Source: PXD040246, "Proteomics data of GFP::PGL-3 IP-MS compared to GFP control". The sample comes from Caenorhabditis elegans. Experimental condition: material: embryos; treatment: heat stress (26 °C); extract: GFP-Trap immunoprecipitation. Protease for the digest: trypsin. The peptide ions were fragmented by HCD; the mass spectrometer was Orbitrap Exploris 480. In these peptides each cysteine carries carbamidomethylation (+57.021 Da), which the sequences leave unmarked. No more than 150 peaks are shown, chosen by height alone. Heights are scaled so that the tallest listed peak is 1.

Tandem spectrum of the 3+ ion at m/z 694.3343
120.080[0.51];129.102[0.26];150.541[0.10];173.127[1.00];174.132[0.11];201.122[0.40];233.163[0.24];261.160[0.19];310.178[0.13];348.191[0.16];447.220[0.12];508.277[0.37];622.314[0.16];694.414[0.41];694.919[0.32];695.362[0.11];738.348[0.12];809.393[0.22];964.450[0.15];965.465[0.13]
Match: SIFLADINNENNNNPTYK 90%
Error: -2.4 ppm
Cleavages seen: 6 of 17
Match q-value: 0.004
Species: Caenorhabditis elegans
Observed mass: 2079.981 Da
Matched peaks:
imm(F) 120.080
y1-H2O+ 129.102
a2+ 173.127
a2+ M+1 174.132
b2+ 201.122
int. IF-CO 233.163
int. IF 261.160
y2+ 310.178
b3+ 348.191
int. FLAD 447.220
y4+ 508.277
y5+ 622.314
y8+ 964.450